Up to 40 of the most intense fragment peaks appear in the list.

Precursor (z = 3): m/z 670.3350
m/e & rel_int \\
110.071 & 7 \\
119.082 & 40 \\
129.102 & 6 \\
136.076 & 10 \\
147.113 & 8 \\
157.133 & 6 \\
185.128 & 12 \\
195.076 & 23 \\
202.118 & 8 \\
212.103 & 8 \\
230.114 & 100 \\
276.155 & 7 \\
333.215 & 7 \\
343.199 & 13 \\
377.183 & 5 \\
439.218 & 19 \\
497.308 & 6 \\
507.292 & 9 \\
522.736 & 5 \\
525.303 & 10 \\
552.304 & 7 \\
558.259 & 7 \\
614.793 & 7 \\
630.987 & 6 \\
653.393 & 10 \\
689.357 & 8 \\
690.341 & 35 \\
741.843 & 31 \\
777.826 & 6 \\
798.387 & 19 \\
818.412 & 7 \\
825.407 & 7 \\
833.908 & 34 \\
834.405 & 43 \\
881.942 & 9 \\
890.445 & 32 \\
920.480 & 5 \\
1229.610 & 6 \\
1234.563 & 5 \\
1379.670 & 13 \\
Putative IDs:
#1 TQIAICPNNHEVHIYEK (very strong, 99%)
Modified residues: none
Mass error: -0.2 ppm
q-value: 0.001
Precursor neutral mass: 2007.983 Da
Assignments: y1 +K (147.113) | y2 +E (276.155) | y3 +Y (439.218) | y4 +I (552.304) | y5 +H (689.357) | y11 (1379.670) | y11++ (690.341) | y12++ +C (741.843) | y13++ +I (798.387) | y14++ +A (833.908) | y15++ +I (890.445) | b2 +TQ (230.114) | b3 +I (343.199) | y1-H2O (129.102) | y15-NH3++ (881.942) | b2-H2O (212.103) | a2 (202.118) | IA-CO internal (157.133) | IA internal (185.128) | imm H (110.071) | imm Y (136.076) | y14++ isotope (834.405)

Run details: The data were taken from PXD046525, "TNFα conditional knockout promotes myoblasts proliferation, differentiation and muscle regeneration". The sample was taken from Mus musculus. The sample: material: primary myoblasts; genotype: floxed control (Tnf flox); time: 2 days differentiation; extract: nuclear protein fraction. Digestion of the proteins employed trypsin. Instrument and fragmentation method: Orbitrap Exploris 480, HCD.